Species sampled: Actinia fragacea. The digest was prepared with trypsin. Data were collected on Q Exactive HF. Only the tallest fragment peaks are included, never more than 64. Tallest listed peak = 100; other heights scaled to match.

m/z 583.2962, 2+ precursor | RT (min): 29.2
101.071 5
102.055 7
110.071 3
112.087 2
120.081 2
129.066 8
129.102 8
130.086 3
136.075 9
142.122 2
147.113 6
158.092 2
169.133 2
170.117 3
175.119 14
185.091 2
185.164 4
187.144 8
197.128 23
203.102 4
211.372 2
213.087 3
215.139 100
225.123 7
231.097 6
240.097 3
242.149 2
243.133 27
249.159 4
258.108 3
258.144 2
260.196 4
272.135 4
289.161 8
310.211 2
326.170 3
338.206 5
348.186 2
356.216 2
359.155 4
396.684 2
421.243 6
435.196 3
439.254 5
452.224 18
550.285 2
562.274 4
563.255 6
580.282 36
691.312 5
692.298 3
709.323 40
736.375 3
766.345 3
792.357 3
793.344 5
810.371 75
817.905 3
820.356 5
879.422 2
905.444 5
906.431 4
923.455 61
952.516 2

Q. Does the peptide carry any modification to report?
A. No, none to report.

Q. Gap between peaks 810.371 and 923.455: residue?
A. Gap of 113.084 observed, consistent with residue mass 113.084 for leucine or isoleucine (L/I).

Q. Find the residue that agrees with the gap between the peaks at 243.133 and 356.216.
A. Difference 113.083, in line with leucine or isoleucine (L/I) (residue mass 113.084).

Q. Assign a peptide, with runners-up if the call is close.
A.
1. EILTEQYNR, 0.99

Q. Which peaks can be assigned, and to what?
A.
101.071	imm. Q
102.055	a1
112.087	imm. R-NH3
136.075	imm. Y
158.092	y1-NH3
175.119	y1
203.102	internal-TE-CO
213.087	internal-TE-H2O
215.139	a2
225.123	b2-H2O
231.097	internal-TE
240.097	internal-EQ-H2O
243.133	b2
258.108	internal-EQ
272.135	y2-NH3
289.161	y2
338.206	b3-H2O
356.216	b3
359.155	internal-TEQ
396.684	y6-H2O++
435.196	y3-NH3
439.254	b4-H2O
452.224	y3
562.274	y4-H2O
563.255	y4-NH3
580.282	y4
691.312	y5-H2O
692.298	y5-NH3
709.323	y5
792.357	y6-H2O
793.344	y6-NH3
810.371	y6
905.444	y7-H2O
906.431	y7-NH3
923.455	y7

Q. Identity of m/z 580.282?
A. The peak at m/z 580.282 is the ion y4, which here means the last 4 residues (QYNR), charge 1+.